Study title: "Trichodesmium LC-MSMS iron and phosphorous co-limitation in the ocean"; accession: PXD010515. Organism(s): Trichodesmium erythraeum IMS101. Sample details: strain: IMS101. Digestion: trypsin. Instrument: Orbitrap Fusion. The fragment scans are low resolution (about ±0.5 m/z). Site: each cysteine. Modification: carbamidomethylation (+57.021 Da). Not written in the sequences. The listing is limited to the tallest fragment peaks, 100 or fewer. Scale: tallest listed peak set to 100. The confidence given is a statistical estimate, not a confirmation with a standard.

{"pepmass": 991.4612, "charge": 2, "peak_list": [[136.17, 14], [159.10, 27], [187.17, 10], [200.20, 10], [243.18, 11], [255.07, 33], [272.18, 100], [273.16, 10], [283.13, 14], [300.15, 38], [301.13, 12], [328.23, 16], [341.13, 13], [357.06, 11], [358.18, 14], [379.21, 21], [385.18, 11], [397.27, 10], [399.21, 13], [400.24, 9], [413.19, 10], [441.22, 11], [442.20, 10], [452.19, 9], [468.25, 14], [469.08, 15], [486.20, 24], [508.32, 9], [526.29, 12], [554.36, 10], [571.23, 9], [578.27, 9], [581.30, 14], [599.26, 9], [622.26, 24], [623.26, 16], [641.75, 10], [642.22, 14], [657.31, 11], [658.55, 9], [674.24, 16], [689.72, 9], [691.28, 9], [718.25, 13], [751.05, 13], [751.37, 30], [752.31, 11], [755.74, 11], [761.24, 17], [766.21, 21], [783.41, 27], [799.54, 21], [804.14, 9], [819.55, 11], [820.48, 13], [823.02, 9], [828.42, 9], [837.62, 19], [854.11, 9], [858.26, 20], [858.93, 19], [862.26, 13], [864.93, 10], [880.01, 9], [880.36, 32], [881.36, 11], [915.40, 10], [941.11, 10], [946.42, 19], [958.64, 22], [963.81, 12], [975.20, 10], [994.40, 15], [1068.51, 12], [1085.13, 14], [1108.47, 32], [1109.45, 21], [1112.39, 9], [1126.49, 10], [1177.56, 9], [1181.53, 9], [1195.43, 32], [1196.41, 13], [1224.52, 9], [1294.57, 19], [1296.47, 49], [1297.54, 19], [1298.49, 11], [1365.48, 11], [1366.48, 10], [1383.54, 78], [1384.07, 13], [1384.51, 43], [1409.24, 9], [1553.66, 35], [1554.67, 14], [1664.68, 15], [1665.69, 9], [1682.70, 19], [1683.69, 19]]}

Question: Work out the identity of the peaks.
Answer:
a2: 272.18
b2: 300.15
y3: 379.21
b4-H2O: 468.25
b4: 486.20
y4: 508.32
a5: 571.23
b5-H2O: 581.30
b5: 599.26
y5: 622.26
y6: 751.37
y6 isotope: 752.31
y7: 880.36
y7 isotope: 881.36
y9: 1108.47
y9 isotope: 1109.45
y10: 1195.43
y10 isotope: 1196.41
y11: 1296.47
y11 isotope: 1297.54
y12: 1383.54
y14: 1553.66
y14 isotope: 1554.67
y15-H2O: 1664.68
y15: 1682.70
y15 isotope: 1683.69

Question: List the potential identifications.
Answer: WIEGLSTSDLEENEGFR 0.99

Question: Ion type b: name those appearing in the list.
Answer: b2, b4 and b5.

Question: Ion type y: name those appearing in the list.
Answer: y3, y4, y5, y6, y7, y9, y10, y11, y12, y14 and y15.

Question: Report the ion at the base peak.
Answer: The ion a2 accounts for m/z 272.18: the first 2 residues (WI), charge 1+, minus CO.